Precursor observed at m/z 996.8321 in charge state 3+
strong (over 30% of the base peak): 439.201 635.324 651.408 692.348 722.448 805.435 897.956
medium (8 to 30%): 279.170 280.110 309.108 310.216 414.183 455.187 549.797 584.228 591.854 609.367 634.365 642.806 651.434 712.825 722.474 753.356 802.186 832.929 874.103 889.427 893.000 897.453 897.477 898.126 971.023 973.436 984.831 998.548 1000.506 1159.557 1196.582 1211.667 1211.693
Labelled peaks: 279.170 -> y2; 439.201 -> y3; 635.324 -> y5; 692.348 -> y6; 805.435 -> y7; 651.408 -> b6; 722.448 -> b7; 310.216 -> internal PIV; 414.183 -> internal GPVC[Carbamidomethyl]; 609.367 -> internal PIVDIA
Putative IDs: {"LPIVDIAPYDIGGPDQEFGADIGPVC[Carbamidomethyl]FL": 0.90}
Elemental formula: C138H206N30O42S
Calculated monoisotopic mass: 2987.4627 Da
Mass error: +3.9 ppm
Explained intensity: 46%
From protein: Collagen type III alpha 1 chain (COL3A1, A0A8D2BLC3)
Species: Sus scrofa

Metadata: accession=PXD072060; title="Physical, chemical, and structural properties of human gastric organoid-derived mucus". The study's record names Homo sapiens and Sus scrofa domesticus. Recorded for this sample: material: bioengineered gastric mucus (organoid air-liquid interface monolayer); strain: gastric organoid. The protease used was trypsin. For these measurements the instrument was Bruker Daltonics timsTOF series.